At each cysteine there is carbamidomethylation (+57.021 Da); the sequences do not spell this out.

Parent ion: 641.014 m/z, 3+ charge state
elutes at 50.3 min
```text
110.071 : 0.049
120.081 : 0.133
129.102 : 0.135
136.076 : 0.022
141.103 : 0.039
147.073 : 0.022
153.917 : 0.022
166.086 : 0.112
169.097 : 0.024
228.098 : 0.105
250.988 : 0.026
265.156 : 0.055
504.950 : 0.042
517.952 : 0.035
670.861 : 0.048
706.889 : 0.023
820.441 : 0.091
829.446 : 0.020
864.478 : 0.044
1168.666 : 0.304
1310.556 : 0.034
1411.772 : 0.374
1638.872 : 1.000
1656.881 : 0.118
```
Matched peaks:
| m/z | ion |
|---|---|
| 120.081 | Imm-F |
| 166.086 | y1+ |
| 265.156 | y2+ |
| 670.861 | b13++ |
| 820.441 | b17-NH3++ |
| 1168.666 | b11+ |
| 1411.772 | b14+ |
| 1638.872 | b17-H2O+ |
| 1656.881 | b17+ |
Match: RLQKRGTGGVDTAATGSVF (strong)
Molecular formula: C81H137N27O27
Theoretical neutral mass: 1920.0177 Da
Share of listed intensity explained: 78%
Protein: Creatine kinase U-type, mitochondrial (Ckmt1, P30275)
Organism: Mus musculus
Measured neutral mass: 1920.020 Da

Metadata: Sampled organism(s): Mus musculus. No protease digestion was performed before the peptides were measured. MS used: Q Exactive.